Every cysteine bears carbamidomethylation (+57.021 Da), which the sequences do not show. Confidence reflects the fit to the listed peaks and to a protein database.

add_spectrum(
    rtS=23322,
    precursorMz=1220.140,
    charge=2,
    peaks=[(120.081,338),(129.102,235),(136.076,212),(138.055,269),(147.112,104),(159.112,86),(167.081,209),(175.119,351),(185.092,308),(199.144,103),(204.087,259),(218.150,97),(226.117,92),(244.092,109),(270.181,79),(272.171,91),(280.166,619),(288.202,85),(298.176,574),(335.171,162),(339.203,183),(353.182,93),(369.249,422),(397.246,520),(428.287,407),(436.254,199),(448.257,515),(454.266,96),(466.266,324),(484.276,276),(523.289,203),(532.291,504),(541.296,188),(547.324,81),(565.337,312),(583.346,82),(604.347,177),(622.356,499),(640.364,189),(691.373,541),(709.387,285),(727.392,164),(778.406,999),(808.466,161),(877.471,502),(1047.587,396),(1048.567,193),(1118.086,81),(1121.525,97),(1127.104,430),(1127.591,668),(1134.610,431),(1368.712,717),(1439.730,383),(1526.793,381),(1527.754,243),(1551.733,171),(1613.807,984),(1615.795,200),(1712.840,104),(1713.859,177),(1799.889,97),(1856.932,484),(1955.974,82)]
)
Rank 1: SVPSLVGSVSSAFSSGLVSGTSSALR
Match confidence: almost certain, 99%
Alternative assignments: none in contention
Molecular formula: C104H175N29O38
Theoretical neutral mass: 2438.2653 Da
Source protein: Testis-expressed protein 44 (TEX44, Q53QW1)
Location: 330-355
Observed mass: 2438.265 Da
Residues the ladder does not order: S1-V2, P3-L5, F13-S14, G16-L17, G20-A24
Fragment assignments:
120.08  F immonium
159.11  a2
167.08  internal PS-H2O
175.12  y1
185.09  internal PS
270.18  internal LVG
280.17  internal PSL-H2O
288.20  y2
298.18  internal PSL
353.18  b4-H2O
397.25  internal VPSL
454.27  internal PSLVG
466.27  b5-H2O
484.28  b5
541.30  internal PSLVGS
565.34  b6-H2O
583.35  b6
622.36  b7-H2O
640.36  b7
691.37  y7
709.39  b8-H2O
727.39  b8
778.41  y8
808.47  b9-H2O
877.47  y9
1047.59  y11
1118.09  y24-H2O²⁺
1127.10  y24²⁺
1134.61  y12
1368.71  y14
1439.73  y15
1526.79  y16
1613.81  y17
1799.89  y19
1856.93  y20
1955.97  y21

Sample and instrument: Sample source (organism): Homo sapiens. Sample details: material: ejaculated spermatozoa. Proteins were cut into peptides with trypsin. Precursor fragmentation: HCD.